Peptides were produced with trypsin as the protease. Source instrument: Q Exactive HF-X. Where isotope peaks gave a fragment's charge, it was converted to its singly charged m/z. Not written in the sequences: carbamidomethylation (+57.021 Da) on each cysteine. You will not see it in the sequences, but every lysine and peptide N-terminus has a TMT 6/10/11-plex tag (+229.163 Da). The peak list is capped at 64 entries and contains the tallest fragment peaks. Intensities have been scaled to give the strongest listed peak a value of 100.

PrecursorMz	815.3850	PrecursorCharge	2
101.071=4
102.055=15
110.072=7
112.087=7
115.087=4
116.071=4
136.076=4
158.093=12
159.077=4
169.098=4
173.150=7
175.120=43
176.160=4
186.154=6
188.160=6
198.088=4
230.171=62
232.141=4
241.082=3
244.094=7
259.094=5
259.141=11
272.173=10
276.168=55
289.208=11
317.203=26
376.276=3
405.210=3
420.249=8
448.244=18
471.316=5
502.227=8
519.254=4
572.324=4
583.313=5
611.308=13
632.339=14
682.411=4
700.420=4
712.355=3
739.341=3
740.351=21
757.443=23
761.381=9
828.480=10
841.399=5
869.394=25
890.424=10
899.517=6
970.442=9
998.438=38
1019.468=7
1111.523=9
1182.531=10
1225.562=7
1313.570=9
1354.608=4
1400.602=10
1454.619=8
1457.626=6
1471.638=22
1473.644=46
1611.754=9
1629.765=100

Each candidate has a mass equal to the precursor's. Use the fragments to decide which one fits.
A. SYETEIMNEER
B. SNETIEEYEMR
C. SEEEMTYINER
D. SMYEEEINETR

D, peptide SMYEEEINETR.

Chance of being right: 0.99
Peak identities:
m/z 175.120: y_1
m/z 276.168: y_2
m/z 405.210: y_3
m/z 519.254: y_4
m/z 632.339: y_5
m/z 761.381: y_6
m/z 890.424: y_7
m/z 1019.468: y_8
m/z 1182.531: y_9
m/z 1313.570: y_10
m/z 317.203: b_1
m/z 448.244: b_2
m/z 611.308: b_3
m/z 740.351: b_4
m/z 869.394: b_5
m/z 998.438: b_6
m/z 1111.523: b_7
m/z 1225.562: b_8
m/z 1354.608: b_9
m/z 158.093: y_1-NH3
m/z 259.141: y_2-NH3
m/z 502.227: y_4-NH3
m/z 289.208: a_1
m/z 420.249: a_2
m/z 583.313: a_3
m/z 712.355: a_4
m/z 841.399: a_5
m/z 970.442: a_6
m/z 1629.765: precursor
m/z 241.082: int EE-H2O
m/z 244.094: int NE
m/z 259.094: int EE
m/z 102.055: imm. E
m/z 112.087: imm. R-NH3
m/z 136.076: imm. Y
m/z 230.171: intact tag